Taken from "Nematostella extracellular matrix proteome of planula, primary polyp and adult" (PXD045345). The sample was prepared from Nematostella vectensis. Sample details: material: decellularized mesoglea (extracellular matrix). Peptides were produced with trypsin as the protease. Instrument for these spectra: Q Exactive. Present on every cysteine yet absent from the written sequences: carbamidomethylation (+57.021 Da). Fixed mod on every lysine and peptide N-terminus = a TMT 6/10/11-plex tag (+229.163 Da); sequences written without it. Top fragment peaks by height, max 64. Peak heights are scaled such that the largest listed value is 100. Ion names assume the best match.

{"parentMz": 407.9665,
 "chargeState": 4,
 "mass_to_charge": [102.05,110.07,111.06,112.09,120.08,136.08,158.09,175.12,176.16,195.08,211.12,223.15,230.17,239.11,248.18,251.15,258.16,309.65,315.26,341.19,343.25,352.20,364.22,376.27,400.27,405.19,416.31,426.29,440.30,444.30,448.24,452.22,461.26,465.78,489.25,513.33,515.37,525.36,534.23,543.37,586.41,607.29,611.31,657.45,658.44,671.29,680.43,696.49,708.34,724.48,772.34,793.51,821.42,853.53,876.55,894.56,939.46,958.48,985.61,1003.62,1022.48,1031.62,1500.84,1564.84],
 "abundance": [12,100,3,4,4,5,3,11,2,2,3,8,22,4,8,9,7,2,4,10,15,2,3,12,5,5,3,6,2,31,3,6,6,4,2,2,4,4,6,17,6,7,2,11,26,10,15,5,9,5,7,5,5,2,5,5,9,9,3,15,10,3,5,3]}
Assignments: y1 (175.12); b1 (343.25); b2 (444.30); b3 (543.37); b4 (680.43); b5 (793.51); b6 (894.56); b7 (1031.62); y1-NH3 (158.09); y2-CH4SO (258.16); y3-CH4SO (405.19); y4-CH4SO (534.23); y5-CH4SO (671.29); y6-CH4SO (772.34); y8-CH4SO (1022.48); b2-H2O (426.29); b3-H2O (525.36); b6-H2O (876.55); a1 (315.26); a2 (416.31); a3 (515.37); a7 (1003.62); internal TH-CO (211.12); internal HL-CO (223.15); internal TH (239.11); internal HL (251.15); internal HLT (352.20); internal HLTH (489.25); imm. E (102.05); imm. H (110.07); imm. R-NH3 (112.09); cleaved tag (230.17)
First choice: LTVHLTHEM[+15.9949]M[+15.9949]R - 0.99
Molecular formula: C66[13C]4H118N19[15N]O20S2 | Calculated mass: 1627.8377 Da | Intensity explained: 66% | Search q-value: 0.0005 | Protein's organism: Nematostella vectensis | Residues whose order the peaks leave open: E8-M10